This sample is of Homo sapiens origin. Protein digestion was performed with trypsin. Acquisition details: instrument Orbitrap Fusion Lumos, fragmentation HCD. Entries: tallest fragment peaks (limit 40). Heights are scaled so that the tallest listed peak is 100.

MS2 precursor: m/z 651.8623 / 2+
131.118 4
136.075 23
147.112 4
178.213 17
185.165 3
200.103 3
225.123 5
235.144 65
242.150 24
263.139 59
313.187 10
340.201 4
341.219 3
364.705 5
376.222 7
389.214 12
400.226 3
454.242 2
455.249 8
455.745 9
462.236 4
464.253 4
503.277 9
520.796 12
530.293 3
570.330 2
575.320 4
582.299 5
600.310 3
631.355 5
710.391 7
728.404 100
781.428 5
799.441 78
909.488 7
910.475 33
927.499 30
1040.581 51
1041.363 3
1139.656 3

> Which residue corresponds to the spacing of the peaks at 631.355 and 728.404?
Subtraction gives 97.049, which matches the residue mass of proline (P) (97.053).

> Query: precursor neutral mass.
1301.710 Da. Working: subtract the proton mass 1.00728 from the m/z, then multiply by 2.

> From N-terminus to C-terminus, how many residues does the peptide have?
Its length is 11 residues.

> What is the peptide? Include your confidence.
YVIQAPK[+114.0429]GGQK
Reliability: high

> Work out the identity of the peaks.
{"136.075": "imm Y", "147.112": "y1", "200.103": "internal-QA", "235.144": "a2", "242.150": "internal-IQ", "263.139": "b2", "313.187": "internal-IQA", "341.219": "internal-VIQ", "364.705": "y6(2+)", "376.222": "b3", "389.214": "y4", "400.226": "y7(2+)", "454.242": "internal-PK[+114.0429]GG", "464.253": "y8(2+)", "520.796": "y9(2+)", "570.330": "y10(2+)", "575.320": "b5", "582.299": "internal-PK[+114.0429]GGQ", "631.355": "y5", "728.404": "y6", "799.441": "y7", "910.475": "y8-NH3", "927.499": "y8", "1040.581": "y9", "1139.656": "y10"}

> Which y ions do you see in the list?
y1, y4, y5, y6, y7, y8, y9 and y10.